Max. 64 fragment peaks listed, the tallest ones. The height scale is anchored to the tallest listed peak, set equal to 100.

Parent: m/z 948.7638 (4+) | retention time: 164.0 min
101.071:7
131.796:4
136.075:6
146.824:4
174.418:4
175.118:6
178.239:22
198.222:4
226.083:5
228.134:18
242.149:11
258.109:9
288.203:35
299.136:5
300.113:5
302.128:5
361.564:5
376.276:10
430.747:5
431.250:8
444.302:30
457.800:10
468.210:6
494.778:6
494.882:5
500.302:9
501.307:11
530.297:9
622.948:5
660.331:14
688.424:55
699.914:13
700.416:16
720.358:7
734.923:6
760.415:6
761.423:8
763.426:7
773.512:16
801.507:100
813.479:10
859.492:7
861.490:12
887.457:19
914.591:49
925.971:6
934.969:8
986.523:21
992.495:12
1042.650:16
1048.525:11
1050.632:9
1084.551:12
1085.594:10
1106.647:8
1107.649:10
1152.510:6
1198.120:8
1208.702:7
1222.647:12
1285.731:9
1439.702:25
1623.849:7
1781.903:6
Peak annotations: 101.07 is Imm-Q | 175.12 is y1 | 228.13 is int. NL | 242.15 is int. IQ | 258.11 is int. QE | 288.20 is y2 | 444.30 is b2 | 660.33 is y6 | 688.42 is b4 | 720.36 is y13++ | 773.51 is a5 | 801.51 is b5 | 887.46 is y8 | 914.59 is b6 | 925.97 is y18-H2O++ | 934.97 is y18++ | 986.52 is y9 | 1042.65 is b7 | 1048.53 is y20++ | 1085.59 is y10 | 1222.65 is y11 | 1285.73 is b9 | 1439.70 is y13 | 1781.90 is y17
Proposed peptide: [TMT6plex]-LTPFIIQENLNLALNSASAIGC[Carbamidomethyl]HVVNIGAEDLR
Reliability: 99%
PTMs: a TMT 6/10/11-plex tag on the N-terminus and carbamidomethylation on C22
Intensity explained: 61%
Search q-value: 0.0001
Protein match: Plastin-3 (PLS3, A0ABI7VY50)
Position in protein: 188-220
Organism: Felis catus
Stretches of unproven order: L1-T2, P3-F4, E8-N9, L10-A13, L14-N15, A17-I20, G21-C22, N26-I27, G28-D31

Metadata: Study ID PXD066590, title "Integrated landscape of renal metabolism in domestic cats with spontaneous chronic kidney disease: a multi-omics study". Origin (species): Felis catus. Experimental condition: material: kidney medulla. Digestion of the proteins employed trypsin. The spectra were recorded on Orbitrap Fusion Lumos.